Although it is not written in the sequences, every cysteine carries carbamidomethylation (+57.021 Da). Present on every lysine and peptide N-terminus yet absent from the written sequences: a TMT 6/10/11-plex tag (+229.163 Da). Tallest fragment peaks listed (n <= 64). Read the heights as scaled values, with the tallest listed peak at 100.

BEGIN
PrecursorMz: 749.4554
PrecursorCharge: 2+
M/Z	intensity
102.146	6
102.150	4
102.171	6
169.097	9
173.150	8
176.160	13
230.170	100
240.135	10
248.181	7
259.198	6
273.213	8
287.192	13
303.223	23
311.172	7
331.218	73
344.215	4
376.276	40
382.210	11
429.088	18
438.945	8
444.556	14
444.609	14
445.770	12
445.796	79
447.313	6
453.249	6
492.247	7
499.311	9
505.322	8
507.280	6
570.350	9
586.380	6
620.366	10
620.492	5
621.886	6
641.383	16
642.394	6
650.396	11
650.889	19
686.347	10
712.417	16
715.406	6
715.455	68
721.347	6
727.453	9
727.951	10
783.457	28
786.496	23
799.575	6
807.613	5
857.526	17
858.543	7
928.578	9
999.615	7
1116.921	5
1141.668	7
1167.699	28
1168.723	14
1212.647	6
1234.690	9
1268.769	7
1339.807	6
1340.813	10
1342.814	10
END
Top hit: TPAAAAAPLEK
Assignment confidence: very high, 99%
Mods: only the fixed ones
Formula: C62[13C]8H118N14[15N]2O19
Calculated monoisotopic mass: 1496.8968 Da
Mass error: -0.4 ppm
Explained intensity: 53%
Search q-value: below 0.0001
Peaks accounted for:
230.17	tag ion
240.14	int(PAA)
303.22	a1
311.17	int(PAAA)
331.22	b1
376.28	y1
382.21	int(PAAAA)
453.25	int(PAAAAA)
499.31	b3
505.32	y2
570.35	b4
641.38	b5
712.42	b6
715.46	y4
783.46	b7
786.50	y5
857.53	y6
928.58	y7
999.62	y8
1167.70	y10

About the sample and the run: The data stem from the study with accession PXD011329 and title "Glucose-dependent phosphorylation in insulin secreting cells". Origin (species): Rattus norvegicus. Sample details: strain: INS-1E; material: cell lysate; medium: Krebs-Ringer bicarbonate HEPES buffer; multiplexed conditions: high glucose 16.7 mM and low glucose 2.5 mM at 5, 30 and 60 min. Proteolytic enzyme: trypsin. Run on LTQ Orbitrap Elite.